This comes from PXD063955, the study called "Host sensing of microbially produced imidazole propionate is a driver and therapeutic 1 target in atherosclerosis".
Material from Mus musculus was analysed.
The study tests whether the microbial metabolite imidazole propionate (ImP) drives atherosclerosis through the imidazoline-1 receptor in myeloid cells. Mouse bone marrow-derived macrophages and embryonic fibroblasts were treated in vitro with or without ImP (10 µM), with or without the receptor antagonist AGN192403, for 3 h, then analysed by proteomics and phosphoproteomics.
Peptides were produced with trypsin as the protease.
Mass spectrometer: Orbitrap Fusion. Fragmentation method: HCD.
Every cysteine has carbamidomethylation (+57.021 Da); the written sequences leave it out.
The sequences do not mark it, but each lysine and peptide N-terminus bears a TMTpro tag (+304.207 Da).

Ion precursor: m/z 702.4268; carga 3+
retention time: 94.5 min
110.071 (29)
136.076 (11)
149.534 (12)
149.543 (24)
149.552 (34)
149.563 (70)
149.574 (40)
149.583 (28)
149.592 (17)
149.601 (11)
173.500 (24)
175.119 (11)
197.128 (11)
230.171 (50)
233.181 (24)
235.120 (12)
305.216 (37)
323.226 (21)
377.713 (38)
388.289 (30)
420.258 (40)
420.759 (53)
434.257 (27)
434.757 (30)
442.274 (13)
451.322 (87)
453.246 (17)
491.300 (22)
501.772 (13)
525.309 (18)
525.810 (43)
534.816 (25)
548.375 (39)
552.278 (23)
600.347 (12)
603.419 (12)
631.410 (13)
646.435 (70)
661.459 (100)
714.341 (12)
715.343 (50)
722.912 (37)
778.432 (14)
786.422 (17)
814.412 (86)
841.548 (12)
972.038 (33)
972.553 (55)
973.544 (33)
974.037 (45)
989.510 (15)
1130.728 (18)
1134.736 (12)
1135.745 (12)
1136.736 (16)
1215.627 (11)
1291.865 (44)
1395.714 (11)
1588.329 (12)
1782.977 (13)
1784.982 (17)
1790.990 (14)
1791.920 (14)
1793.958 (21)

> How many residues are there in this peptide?
The peptide has 10 residues.

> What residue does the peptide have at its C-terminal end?
K = lysine.

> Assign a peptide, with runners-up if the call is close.
1. CSYVPTKPIK, very high, 98%

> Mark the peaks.
136.076 is Y immonium, 305.216 is whole tag, 451.322 is y1, 552.278 is b2, 631.410 is int(PTK), 646.435 is y6++, 661.459 is y3, 715.343 is b3, 722.912 is b7++, 786.422 is a4, 814.412 is b4, 841.548 is int(PTKPI), 1291.865 is y6